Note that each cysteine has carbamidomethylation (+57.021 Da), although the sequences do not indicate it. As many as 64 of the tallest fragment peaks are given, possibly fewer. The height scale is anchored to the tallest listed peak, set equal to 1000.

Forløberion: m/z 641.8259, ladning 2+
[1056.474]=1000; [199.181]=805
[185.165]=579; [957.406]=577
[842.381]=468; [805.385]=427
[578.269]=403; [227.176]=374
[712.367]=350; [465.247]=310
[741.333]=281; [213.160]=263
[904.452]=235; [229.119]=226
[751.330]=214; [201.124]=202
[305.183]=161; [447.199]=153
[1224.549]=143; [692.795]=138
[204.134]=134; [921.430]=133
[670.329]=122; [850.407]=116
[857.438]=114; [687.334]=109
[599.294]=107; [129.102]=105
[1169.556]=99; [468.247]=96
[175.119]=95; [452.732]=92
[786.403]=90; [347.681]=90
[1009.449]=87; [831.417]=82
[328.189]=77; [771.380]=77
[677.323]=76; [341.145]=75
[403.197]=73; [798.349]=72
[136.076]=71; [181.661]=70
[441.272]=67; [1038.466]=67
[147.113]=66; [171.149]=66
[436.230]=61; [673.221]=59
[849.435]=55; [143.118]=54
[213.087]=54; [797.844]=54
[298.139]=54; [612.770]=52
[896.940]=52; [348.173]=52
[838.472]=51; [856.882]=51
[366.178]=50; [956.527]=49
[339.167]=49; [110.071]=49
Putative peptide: IIVDTYGGW(+31.99)AR - 85%; or other - 15%
Modifications: dioxidation on W9 | Molecular formula: C58H87N15O18 | Theoretical neutral mass: 1281.6354 Da | Matched intensity: 50% | Bonds covered: 7 of 10 | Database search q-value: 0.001 | Organism: Mycobacterium tuberculosis
What each peak is: 1056.474 (y9), 199.181 (a2), 185.165 (int. IV-CO), 957.406 (y8), 842.381 (y7), 578.269 (y5), 227.176 (b2), 741.333 (y6), 213.160 (int. IV), 447.199 (y3-NH3), 1169.556 (y10), 175.119 (y1), 328.189 (int. IVD), 136.076 (immonium Y), 441.272 (b4), 1038.466 (y9-H2O)

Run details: The material is from Mycobacterium tuberculosis H37Rv. Peptides were produced with trypsin as the protease. The instrument in this experiment was Orbitrap Eclipse.